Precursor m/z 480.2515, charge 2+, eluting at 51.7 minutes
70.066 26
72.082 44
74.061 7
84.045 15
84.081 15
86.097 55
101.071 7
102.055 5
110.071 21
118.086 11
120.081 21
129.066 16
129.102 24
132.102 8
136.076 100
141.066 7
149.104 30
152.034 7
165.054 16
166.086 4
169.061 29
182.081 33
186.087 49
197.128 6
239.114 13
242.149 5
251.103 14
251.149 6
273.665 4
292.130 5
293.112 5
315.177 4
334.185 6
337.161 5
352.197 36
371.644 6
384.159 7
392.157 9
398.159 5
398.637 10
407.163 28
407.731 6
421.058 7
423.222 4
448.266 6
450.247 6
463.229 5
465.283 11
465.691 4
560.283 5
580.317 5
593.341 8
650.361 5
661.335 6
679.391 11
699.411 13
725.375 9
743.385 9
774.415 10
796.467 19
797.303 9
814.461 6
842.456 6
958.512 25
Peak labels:
ion	m/z
y1	182.081
y3	423.222
y4	560.283
y5	661.335
y6	774.415
b2	186.087
b6	650.361
y2-18	292.130
y2-17	293.112
b2-17	169.061
ITH-18 internal	334.185
ITH internal	352.197
ITHI internal	465.283
immonium T	74.061
immonium Q-17	84.045
immonium L/I	86.097
immonium Q	101.071
immonium H	110.071
immonium Y	136.076
Likeliest peptide: GQITHIQY
Chance of being right: 99%
Modifications: none
Formula: C43H66N12O13
Theoretical neutral mass: 958.4872 Da
Mass error: +1.3 ppm
Matched intensity: 44%
From protein: Zinc finger protein 335 (ZNF335, Q9H4Z2)
Protein positions: 1255-1262
Protein's organism: Homo sapiens
Measured neutral mass: 958.488 Da

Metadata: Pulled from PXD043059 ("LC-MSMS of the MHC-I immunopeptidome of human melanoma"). The origin of the sample is Homo sapiens. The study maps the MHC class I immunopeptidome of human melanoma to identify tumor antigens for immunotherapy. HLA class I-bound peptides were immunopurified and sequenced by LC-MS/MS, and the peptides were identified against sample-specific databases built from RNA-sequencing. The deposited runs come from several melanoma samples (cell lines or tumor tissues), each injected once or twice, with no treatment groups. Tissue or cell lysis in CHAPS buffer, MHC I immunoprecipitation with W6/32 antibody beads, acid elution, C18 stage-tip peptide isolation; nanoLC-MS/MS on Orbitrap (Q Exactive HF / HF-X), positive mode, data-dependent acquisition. Data were acquired on peptides that had not been treated with a protease.